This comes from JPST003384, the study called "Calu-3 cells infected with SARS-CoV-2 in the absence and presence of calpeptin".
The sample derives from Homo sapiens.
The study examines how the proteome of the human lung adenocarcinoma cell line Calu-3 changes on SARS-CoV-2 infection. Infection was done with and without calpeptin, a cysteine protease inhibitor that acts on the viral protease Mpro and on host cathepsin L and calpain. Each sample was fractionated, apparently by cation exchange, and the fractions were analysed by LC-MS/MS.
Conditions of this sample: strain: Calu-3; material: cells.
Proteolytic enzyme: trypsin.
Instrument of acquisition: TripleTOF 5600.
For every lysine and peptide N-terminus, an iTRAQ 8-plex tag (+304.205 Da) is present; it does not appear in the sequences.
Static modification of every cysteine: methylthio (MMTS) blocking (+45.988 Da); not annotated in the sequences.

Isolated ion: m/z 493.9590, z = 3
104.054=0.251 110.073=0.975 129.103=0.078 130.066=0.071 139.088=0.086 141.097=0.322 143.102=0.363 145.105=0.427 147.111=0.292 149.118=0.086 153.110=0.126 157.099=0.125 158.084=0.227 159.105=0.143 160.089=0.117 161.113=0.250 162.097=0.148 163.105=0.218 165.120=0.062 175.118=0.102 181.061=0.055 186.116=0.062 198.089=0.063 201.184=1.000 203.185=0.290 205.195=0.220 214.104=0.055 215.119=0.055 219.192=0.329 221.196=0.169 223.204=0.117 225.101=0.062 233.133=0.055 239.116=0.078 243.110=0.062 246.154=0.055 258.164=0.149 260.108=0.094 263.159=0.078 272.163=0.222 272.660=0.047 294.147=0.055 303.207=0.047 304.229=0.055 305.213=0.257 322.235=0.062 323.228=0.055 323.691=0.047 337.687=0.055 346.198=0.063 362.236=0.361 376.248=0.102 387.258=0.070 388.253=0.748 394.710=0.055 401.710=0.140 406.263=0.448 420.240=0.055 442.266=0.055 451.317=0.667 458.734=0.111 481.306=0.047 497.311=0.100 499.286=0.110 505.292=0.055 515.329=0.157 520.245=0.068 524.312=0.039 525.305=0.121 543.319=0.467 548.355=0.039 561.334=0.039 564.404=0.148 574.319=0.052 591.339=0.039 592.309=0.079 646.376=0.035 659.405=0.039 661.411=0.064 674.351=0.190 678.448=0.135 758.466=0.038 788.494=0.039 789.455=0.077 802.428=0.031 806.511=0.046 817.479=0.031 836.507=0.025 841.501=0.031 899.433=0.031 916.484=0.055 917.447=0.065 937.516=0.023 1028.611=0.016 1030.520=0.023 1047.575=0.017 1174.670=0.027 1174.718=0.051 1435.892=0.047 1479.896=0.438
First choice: THMQNIK
Reliability: confident, 99%
Elemental formula: C50[13C]14H110N18[15N]2O17S; Calculated monoisotopic mass: 1478.8489 Da; Precursor mass error: +4.2 ppm; Intensity explained: 32%; Backbone bonds with an ion: 6 of 6; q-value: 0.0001; Taxon: Homo sapiens; Observed mass: 1478.855 Da
Fragment ions: [(104.054, "imm(M)"), (110.073, "imm(H)"), (263.159, "b2-H2O(2+)"), (272.163, "b2(2+)"), (305.213, "whole tag"), (337.687, "b3(2+)"), (401.710, "b4(2+)"), (406.263, "b1"), (451.317, "y1"), (458.734, "b5(2+)"), (515.329, "a2"), (525.305, "b2-H2O"), (543.319, "b2"), (564.404, "y2"), (646.376, "a3"), (661.411, "y3-NH3"), (674.351, "b3"), (678.448, "y3"), (788.494, "y4-H2O"), (802.428, "b4"), (806.511, "y4"), (899.433, "b5-NH3")]